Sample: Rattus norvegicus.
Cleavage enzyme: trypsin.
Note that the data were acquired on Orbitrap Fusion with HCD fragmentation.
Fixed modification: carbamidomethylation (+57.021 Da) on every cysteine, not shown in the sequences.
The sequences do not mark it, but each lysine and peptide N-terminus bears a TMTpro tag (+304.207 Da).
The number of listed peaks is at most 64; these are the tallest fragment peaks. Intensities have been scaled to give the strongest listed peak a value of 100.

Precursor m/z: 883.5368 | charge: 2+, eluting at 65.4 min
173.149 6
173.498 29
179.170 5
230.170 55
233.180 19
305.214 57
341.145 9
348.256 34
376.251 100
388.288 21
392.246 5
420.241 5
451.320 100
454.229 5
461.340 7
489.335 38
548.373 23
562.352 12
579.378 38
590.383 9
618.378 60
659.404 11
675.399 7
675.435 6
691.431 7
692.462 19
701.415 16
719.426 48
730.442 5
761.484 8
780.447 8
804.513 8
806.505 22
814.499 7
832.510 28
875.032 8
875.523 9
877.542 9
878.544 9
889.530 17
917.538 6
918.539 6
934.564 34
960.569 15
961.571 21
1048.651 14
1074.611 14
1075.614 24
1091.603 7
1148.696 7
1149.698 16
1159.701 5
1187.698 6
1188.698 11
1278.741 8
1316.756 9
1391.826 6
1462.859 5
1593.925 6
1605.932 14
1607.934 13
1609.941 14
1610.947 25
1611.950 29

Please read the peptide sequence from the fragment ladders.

The precursor ion at m/z 883.5368 carries charge 2+, so its neutral mass is 1765.059 Da.

Stepping through the y ions from the C-terminus, beginning from water plus a proton (19.018):
y1 451.320: +432.302 = K(+304.21)
y2 579.378: +128.058 = Q
y3 692.462: +113.084 = L/I
y4 806.505: +114.043 = N
y5 877.542: +71.037 = A
y6 934.564: +57.022 = G
y8 1148.696: +214.132 = a gap consistent with L/I + T
The whole peptide (MH+) lies 617.37 above the last y ion, matching residues not identified by this step

b series, N-terminal end first, starting from the mass of a proton (1.007):
b1 376.251: +375.244 = A with the terminal +304.21
b2 489.335: +113.084 = L/I
b3 618.378: +129.043 = E
b4 719.426: +101.048 = T
b5 832.510: +113.084 = L/I
b6 889.530: +57.020 = G
b7 960.569: +71.039 = A
b8 1074.611: +114.042 = N
b9 1187.698: +113.087 = L/I
Delta mass, final b ion to full peptide (MH+ minus water): 560.36 = a gap consistent with K(+304.21) + Q

The match is the peptide ALETIGANLQK. Its calculated mass is 1765.059 Da. The mass differences alone cannot distinguish L from I.

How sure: 99%
Peak identities:
tag ion: 305.214
a1: 348.256
b1: 376.251
y1: 451.320
a2: 461.340
b2: 489.335
y2-17: 562.352
y2: 579.378
a3: 590.383
b3: 618.378
y3-17: 675.435
a4: 691.431
y3: 692.462
b4-18: 701.415
b4: 719.426
a5: 804.513
y4: 806.505
b5-18: 814.499
b5: 832.510
p-17^2: 875.032
y5: 877.542
y5 13C: 878.544
b6: 889.530
y6-17: 917.538
y6-17 13C: 918.539
y6: 934.564
b7: 960.569
b8: 1074.611
y8: 1148.696
a9: 1159.701
b9: 1187.698